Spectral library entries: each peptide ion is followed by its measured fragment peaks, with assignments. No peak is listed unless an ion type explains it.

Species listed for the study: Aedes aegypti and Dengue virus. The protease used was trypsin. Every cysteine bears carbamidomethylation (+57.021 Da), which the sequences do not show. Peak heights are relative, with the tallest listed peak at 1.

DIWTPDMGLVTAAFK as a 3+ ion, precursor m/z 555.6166
120.081 Th, 0.35 = Imm-F
129.102 Th, 0.22 = y1-H2O+
130.086 Th, 0.11 = y1-NH3+
143.117 Th, 0.09 = GL-CO internal
145.096 Th, 0.04 = TA-CO internal
147.112 Th, 0.22 = y1+
155.081 Th, 0.07 = TA-H2O internal
159.091 Th, 0.48 = Imm-W
171.112 Th, 0.04 = GL internal
173.091 Th, 0.08 = TA internal
183.112 Th, 0.07 = y3++
185.091 Th, 0.03 = PD-CO internal
199.107 Th, 0.08 = TP internal
201.122 Th, 1.00 = a2+
213.086 Th, 0.23 = PD internal
229.117 Th, 0.15 = b2+
244.128 Th, 0.13 = TAA internal
260.138 Th, 0.08 = WT-CO internal
276.170 Th, 0.03 = y2-H2O+
288.133 Th, 0.13 = WT internal
294.180 Th, 0.26 = y2+
314.133 Th, 0.03 = TPD internal
343.196 Th, 0.04 = VTAA internal
344.124 Th, 0.03 = PDM internal
365.216 Th, 0.18 = y3+
391.196 Th, 0.03 = TAAF internal
415.197 Th, 0.07 = b3+
436.253 Th, 0.20 = y4+
514.233 Th, 0.03 = PDMGL internal
516.245 Th, 0.12 = b4+
537.301 Th, 0.44 = y5+
636.367 Th, 0.34 = y6+
749.453 Th, 0.03 = y7+
806.477 Th, 0.16 = y8+
937.512 Th, 0.08 = y9+
1052.542 Th, 0.08 = y10+
1149.590 Th, 0.10 = y11+
How sure: 99%